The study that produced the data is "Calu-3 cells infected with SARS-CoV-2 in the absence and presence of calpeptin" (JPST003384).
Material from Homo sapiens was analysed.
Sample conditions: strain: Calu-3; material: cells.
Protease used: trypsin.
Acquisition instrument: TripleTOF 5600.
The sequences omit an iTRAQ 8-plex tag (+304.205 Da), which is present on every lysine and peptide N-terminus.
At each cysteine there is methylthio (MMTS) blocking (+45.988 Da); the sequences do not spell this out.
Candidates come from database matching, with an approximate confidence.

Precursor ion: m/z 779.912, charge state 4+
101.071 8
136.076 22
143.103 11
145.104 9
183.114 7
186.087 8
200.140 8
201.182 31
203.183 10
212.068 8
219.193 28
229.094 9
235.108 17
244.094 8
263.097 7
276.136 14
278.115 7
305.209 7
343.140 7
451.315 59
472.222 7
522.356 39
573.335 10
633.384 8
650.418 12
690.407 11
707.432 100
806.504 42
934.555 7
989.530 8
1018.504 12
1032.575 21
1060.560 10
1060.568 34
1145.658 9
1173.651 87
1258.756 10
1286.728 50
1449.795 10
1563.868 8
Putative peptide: TSRPENAIIYNNNEDFQVGQAK, 99%
Modified residues: only the fixed ones; Chemical formula: C121[13C]14H214N38[15N]2O44; Monoisotopic mass: 3115.6148 Da; Protein match: Transketolase (TKT, P29401); Organism: Homo sapiens; Observed mass: 3115.619 Da; Order not shown by the fragments: T1-N6, N12-D15
Explained peaks:
101.071 8 imm(Q)
136.076 22 imm(Y)
143.103 11 ?
145.104 9 ?
183.114 7 ?
186.087 8 internal NA
200.140 8 ?
201.182 31 ?
203.183 10 ?
212.068 8 ?
219.193 28 ?
229.094 9 internal NN
235.108 17 ?
244.094 8 internal EN
263.097 7 ?
276.136 14 internal FQ
278.115 7 internal YN
305.209 7 ?
343.140 7 ?
451.315 59 y1
472.222 7 ?
522.356 39 y2
573.335 10 ?
633.384 8 y3-NH3
650.418 12 y3
690.407 11 y4-NH3
707.432 100 y4
806.504 42 y5
934.555 7 y6
989.530 8 b6
1018.504 12 b15^2+
1032.575 21 a7
1060.560 10 ?
1060.568 34 b7
1145.658 9 a8
1173.651 87 b8
1258.756 10 ?
1286.728 50 b9
1449.795 10 b10
1563.868 8 b11